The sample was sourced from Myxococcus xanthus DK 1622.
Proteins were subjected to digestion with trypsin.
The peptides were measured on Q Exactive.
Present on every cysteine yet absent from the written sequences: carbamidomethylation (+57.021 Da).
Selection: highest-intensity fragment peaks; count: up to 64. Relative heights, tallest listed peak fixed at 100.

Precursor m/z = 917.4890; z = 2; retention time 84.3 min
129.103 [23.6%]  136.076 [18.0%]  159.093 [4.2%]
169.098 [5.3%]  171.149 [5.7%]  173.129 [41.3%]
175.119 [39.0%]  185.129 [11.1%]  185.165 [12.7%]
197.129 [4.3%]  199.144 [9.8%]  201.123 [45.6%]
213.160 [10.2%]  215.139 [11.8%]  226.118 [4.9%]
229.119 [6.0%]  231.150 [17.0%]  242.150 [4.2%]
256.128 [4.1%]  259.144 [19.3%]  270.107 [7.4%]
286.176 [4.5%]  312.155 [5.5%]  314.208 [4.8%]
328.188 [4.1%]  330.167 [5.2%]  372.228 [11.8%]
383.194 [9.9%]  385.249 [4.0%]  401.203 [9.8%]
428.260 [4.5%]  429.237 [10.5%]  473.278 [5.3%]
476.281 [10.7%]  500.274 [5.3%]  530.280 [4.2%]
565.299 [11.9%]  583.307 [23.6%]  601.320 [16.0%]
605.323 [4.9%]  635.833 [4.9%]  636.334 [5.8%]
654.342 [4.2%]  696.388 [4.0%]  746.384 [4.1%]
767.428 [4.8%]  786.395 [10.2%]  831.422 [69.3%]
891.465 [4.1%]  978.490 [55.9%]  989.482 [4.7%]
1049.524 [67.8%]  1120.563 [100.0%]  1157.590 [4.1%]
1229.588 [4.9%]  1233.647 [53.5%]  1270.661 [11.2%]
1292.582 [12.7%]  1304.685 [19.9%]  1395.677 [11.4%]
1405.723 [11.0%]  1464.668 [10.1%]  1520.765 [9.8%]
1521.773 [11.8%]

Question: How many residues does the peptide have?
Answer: 17 residues.

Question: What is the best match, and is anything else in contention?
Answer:
1. TVLDTAIAAFPEESTLR (prob. 0.90)

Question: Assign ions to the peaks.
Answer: 1120.563 -> y10+, 831.422 -> y7+, 1049.524 -> y9+, 978.490 -> y8+, 1233.647 -> y11+, 201.123 -> b2+, 173.129 -> a2+, 175.119 -> y1+, 583.307 -> b6-H2O+, 1304.685 -> y12+, 601.320 -> b6+, 185.165 -> internal VL-CO, 215.139 -> internal TL, 372.228 -> y3-NH3+, 1521.773 -> y14+ isotope, 185.129 -> internal AI, 1405.723 -> y13+, 476.281 -> y4+, 429.237 -> b4+, 213.160 -> internal VL, 401.203 -> internal LDTA, 1520.765 -> y14+, 229.119 -> internal LD, 312.155 -> internal LDT-H2O, 330.167 -> internal LDT, 605.323 -> y5+, 767.428 -> b8-H2O+, 314.208 -> b3+, 286.176 -> internal TAI, 197.129 -> internal TL-H2O, 530.280 -> b5+, 328.188 -> internal VLD, 696.388 -> b7-H2O+